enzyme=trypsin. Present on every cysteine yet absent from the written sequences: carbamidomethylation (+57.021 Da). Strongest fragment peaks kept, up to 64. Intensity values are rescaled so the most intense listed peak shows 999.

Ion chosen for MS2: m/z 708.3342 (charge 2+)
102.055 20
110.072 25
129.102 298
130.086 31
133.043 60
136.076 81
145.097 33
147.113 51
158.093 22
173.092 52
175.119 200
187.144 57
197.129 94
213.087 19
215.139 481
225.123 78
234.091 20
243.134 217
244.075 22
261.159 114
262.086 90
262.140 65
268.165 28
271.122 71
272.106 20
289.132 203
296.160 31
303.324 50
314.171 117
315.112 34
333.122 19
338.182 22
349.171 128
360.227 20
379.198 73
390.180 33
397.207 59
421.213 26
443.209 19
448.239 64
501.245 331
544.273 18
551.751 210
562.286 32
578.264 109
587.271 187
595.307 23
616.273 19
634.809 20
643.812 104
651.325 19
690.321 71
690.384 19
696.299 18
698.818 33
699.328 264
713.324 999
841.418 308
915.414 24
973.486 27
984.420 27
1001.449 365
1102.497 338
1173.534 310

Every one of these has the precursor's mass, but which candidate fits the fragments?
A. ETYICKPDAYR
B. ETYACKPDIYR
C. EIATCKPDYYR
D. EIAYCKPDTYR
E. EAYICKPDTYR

C: EIATCKPDYYR. Series b and y, matched ions: 3 for A, 3 for B, 15 for C, 9 for D and 3 for E.

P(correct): 99%
Assigned peaks: 102.055 is a1; 133.043 is imm(C(cam)); 136.076 is imm(Y); 145.097 is internal AT-CO; 158.093 is y1-NH3; 173.092 is internal AT; 175.119 is y1; 213.087 is internal PD; 215.139 is a2; 225.123 is b2-H2O; 234.091 is internal TC-CO; 243.134 is b2; 244.075 is internal TC-H2O; 262.086 is internal TC; 289.132 is internal CK; 296.160 is b3-H2O; 314.171 is b3; 315.112 is internal ATC-H2O; 333.122 is internal ATC; 338.182 is y2; 390.180 is internal TCK; 397.207 is b4-H2O; 421.213 is y6(2+); 501.245 is y3; 551.751 is y8(2+); 578.264 is y9-H2O(2+); 587.271 is y9(2+); 616.273 is y4; 634.809 is y10-H2O(2+); 643.812 is y10(2+); 696.299 is y5-NH3; 699.328 is parent-H2O(2+); 713.324 is y5; 841.418 is y6; 984.420 is y7-NH3; 1001.449 is y7; 1102.497 is y8; 1173.534 is y9